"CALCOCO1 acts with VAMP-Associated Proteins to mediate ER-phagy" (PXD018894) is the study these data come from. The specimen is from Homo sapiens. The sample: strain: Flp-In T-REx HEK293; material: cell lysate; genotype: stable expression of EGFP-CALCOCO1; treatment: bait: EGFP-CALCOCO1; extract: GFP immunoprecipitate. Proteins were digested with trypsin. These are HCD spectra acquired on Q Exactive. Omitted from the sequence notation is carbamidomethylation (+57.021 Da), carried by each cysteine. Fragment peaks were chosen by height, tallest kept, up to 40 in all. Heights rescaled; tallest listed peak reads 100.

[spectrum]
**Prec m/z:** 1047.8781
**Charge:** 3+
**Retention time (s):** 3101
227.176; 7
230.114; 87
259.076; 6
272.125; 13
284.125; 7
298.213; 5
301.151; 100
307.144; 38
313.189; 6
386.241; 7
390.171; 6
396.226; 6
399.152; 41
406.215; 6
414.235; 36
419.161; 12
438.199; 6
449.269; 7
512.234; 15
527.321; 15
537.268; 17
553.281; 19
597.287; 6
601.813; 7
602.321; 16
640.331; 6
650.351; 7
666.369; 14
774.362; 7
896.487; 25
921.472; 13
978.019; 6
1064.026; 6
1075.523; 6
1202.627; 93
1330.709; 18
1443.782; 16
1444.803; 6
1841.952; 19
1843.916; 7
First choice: TQAILLEM[Oxidation]VGDLPDADIKPPENVLFVCK, 99%
Matched intensity: 86%
Bonds covered: 12 of 27
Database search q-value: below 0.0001
Source protein: Peptidyl-prolyl cis-trans isomerase-like 4 (PPIL4, Q8WUA2)
Order taken from the database: T1-Q2, L6-D11, P13-I17, P19-V23, C27-K28
Fragment annotation: y2+ at 307.144 | y3+ at 406.215 | y4+ at 553.281 | y5+ at 666.369 | y10+ at 1202.627 | y10++ at 601.813 | y11+ at 1330.709 | y16+ at 1841.952 | y16++ at 921.472 | y17++ at 978.019 | b2+ at 230.114 | b3+ at 301.151 | b4+ at 414.235 | b5+ at 527.321 | b3-NH3+ at 284.125 | b4-H2O+ at 396.226 | a4+ at 386.241 | IL internal at 227.176 | VGD internal at 272.125 | AIL internal at 298.213 | QAI internal at 313.189 | LEM[Oxidation] internal at 390.171 | PDAD internal at 399.152 | M[Oxidation]VGD internal at 419.161 | PPEN internal at 438.199 | PDADI internal at 512.234 | PPENV internal at 537.268 | PDADIK internal at 640.331 | PPENVL internal at 650.351